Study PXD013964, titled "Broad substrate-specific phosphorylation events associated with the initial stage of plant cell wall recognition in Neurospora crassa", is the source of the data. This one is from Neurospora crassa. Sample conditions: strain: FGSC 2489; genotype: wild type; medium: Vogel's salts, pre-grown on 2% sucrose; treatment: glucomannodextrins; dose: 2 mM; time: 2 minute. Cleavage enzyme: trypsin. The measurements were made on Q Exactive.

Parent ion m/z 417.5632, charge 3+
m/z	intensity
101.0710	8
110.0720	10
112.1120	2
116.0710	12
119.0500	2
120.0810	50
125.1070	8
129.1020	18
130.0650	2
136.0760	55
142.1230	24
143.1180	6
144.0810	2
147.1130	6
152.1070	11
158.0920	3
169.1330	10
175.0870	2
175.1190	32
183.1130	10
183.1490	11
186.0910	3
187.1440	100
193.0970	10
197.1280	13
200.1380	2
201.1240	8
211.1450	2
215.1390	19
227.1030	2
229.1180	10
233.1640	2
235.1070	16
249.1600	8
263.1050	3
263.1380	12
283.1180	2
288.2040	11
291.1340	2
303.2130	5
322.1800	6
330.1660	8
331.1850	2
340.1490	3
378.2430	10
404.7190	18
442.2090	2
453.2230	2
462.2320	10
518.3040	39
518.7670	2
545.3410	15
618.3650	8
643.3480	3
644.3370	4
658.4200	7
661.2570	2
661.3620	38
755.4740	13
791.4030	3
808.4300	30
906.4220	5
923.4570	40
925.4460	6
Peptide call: LTLDFE[+14.0157]TNKR
Match confidence: highly likely
Mods: methylation on E6; Precursor mass error: +0.9 ppm; Backbone bonds with an ion: 7 of 9; From protein: Small ribosomal subunit protein eS17 (rps-17, P27770); Residues: 24-33; Precursor neutral mass: 1249.668 Da; Order not shown by the fragments: L1-T2, T7-N8
Peak assignments:
187.1440	a2+
120.0810	immonium F
923.4570	y7+
518.3040	y4+
661.3620	y5+
175.1190	y1+
808.4300	y6+
215.1390	b2+
404.7190	y6++
197.1280	b2-H2O+
263.1380	internal FE[+14.0157]-CO
462.2320	y7++
229.1180	internal LD
330.1660	internal TLD
201.1240	internal LD-CO
322.1800	y5-H2O++
303.2130	y2+
906.4220	y7-NH3+
644.3370	y5-NH3+
158.0920	y1-NH3+
643.3480	y5-H2O+
791.4030	y6-NH3+
331.1850	y5++
291.1340	internal FE[+14.0157]
453.2230	y7-H2O++